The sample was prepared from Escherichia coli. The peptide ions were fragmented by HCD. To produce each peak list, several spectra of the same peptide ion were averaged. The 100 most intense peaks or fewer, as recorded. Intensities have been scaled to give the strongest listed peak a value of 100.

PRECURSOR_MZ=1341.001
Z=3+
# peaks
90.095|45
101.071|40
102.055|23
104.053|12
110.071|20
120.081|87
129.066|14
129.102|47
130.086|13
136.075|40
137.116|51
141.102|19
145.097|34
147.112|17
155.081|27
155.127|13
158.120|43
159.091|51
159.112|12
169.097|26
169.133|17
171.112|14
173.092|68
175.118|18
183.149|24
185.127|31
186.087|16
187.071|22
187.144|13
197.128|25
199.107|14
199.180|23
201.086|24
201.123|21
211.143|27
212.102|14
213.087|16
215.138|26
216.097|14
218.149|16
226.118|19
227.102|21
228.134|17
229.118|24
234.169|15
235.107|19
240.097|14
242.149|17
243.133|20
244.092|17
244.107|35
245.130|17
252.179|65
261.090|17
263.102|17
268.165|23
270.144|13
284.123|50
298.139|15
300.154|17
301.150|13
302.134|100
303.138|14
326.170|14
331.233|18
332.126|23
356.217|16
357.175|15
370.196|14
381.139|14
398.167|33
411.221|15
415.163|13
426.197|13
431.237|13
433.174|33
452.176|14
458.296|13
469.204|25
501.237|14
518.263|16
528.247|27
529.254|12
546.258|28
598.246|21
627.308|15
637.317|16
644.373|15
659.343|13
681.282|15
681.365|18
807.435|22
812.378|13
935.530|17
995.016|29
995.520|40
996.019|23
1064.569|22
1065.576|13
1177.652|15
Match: TAEMLLGEQENVGWIDFVPGENAETLIEKYNAQLAK
Match confidence: very likely, 90%
Mods: none | Formula: C179H278N44O59S | Matched intensity: 49% | Cleavages seen: 14 of 35 | Taxon: Escherichia coli
Interpreted peaks: 101.071 = imm Q, 102.055 = imm E, 104.053 = imm M, 120.081 = imm F, 129.102 = y1-H2O, 130.086 = y1-NH3, 136.075 = imm Y, 145.097 = a2, 147.112 = y1, 155.081 = b2-H2O, 159.091 = imm W, 173.092 = b2, 201.123 = y2-NH3, 218.149 = y2, 284.123 = b3-H2O, 300.154 = internal-LGE, 302.134 = b3, 303.138 = b3 isotope, 331.233 = y3, 332.126 = internal-AEM, 356.217 = internal-LIE, 398.167 = internal-PGEN, 415.163 = b4-H2O, 433.174 = b4, 469.204 = internal-PGENA, 518.263 = a5, 528.247 = b5-H2O, 529.254 = b5-H2O isotope, 546.258 = b5, 598.246 = internal-PGENAE, 644.373 = y6, 659.343 = b6, 807.435 = y7, 935.530 = y8, 995.016 = y18^2+, 995.520 = y18^2+ isotope, 996.019 = y18^2+ 2nd isotope, 1064.569 = y9, 1065.576 = y9 isotope, 1177.652 = y10